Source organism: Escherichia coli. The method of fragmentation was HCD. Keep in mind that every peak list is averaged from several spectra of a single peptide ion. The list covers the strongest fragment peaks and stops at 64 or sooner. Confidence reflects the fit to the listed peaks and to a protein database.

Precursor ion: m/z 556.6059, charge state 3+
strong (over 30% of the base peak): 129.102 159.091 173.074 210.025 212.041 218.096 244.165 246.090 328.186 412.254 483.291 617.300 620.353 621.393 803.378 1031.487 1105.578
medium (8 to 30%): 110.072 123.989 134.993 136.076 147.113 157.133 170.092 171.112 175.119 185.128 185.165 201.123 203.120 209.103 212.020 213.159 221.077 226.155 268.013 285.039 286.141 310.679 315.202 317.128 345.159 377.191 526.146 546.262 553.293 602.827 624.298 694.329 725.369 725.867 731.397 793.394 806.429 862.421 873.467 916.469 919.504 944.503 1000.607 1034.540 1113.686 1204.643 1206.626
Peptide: CVNM(+15.99)VADLWHAPAPK, confident, 99%
Elemental formula: C74H114N20O20S2
Monoisotopic mass: 1666.7960 Da
Backbone bonds with an ion: 12 of 14
Fragment ions: 147.113 y1; 244.165 y2; 315.202 y3; 412.254 y4; 483.291 y5; 620.353 y6; 310.679 y6++; 806.429 y7; 919.504 y8; 1034.540 y9; 1105.578 y10; 553.293 y10++; 1204.643 y11; 602.827 y11++; 317.128 b3; 129.102 y1-H2O; 226.155 y2-H2O; 286.141 int VAD; 377.191 int HAPA; 110.072 immonium H; 159.091 immonium W